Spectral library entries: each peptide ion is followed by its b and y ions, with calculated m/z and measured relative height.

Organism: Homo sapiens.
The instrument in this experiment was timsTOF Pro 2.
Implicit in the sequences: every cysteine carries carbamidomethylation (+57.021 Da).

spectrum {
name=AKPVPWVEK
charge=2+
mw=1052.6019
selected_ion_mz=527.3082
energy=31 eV
658.356  100 (y5) | 757.424  76 (y6) | 375.224  67 (y3)
679.393  48 (b6) | 854.477  36 (y7) | 561.303  30 (y4)
}

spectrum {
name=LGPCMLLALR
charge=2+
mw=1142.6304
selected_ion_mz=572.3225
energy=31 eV
716.449  100 (y6) | 472.324  79 (y4) | 876.479  73 (y7)
585.408  71 (y5) | 973.532  49 (y8) | 288.203  41 (y2)
559.237  33 (b5) | 359.240  22 (y3) | 1030.554  15 (y9)
}

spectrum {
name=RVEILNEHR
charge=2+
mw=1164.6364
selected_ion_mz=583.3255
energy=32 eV
385.219  100 (b3) | 854.473  72 (b7) | 312.178  63 (y2)
668.347  60 (y5) | 1009.543  58 (y8) | 555.263  47 (y4)
910.474  46 (y7) | 725.430  44 (b6) | 781.432  42 (y6)
498.303  40 (b4) | 991.532  39 (b8)
}